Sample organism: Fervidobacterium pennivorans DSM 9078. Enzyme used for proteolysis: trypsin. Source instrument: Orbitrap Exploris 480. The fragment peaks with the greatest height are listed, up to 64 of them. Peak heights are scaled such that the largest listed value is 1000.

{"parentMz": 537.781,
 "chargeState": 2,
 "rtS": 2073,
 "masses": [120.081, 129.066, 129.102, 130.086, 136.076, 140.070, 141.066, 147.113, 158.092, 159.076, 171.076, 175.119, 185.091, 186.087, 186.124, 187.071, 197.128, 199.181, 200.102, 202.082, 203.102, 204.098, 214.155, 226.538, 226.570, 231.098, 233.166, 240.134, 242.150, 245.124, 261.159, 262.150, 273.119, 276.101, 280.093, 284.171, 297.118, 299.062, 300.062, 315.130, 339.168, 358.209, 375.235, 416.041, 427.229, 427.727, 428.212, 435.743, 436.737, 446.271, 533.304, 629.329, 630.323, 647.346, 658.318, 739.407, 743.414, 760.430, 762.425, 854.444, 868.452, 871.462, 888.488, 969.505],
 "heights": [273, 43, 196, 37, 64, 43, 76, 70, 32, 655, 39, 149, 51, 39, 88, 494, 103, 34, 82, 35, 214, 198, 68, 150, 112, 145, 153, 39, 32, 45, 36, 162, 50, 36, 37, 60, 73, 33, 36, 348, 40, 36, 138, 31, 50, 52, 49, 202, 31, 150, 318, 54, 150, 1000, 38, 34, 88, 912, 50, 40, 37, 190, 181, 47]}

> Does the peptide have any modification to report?
No modifications to list.

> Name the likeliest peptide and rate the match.
DAQLNSALSR - firm

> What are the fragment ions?
158.09 → y1-NH3
159.08 → a2
175.12 → y1
187.07 → b2
200.10 → int. AQ
202.08 → int. NS
214.16 → int. QL-CO
242.15 → int. QL
245.12 → y2-NH3
262.15 → y2
273.12 → int. NSA
297.12 → b3-H2O
315.13 → b3
358.21 → y3-NH3
375.24 → y3
427.23 → int. AQLN
428.21 → b4
435.74 → y8-H2O²⁺
446.27 → y4
533.30 → y5
629.33 → y6-H2O
630.32 → y6-NH3
647.35 → y6
760.43 → y7
871.46 → y8-NH3
888.49 → y8

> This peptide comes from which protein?
LemA family protein (Ferpe_1970, H9UES5), residues 97 to 106.

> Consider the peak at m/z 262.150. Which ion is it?
m/z 262.150 is due to y2, that is, the last 2 residues (SR), charge 1+.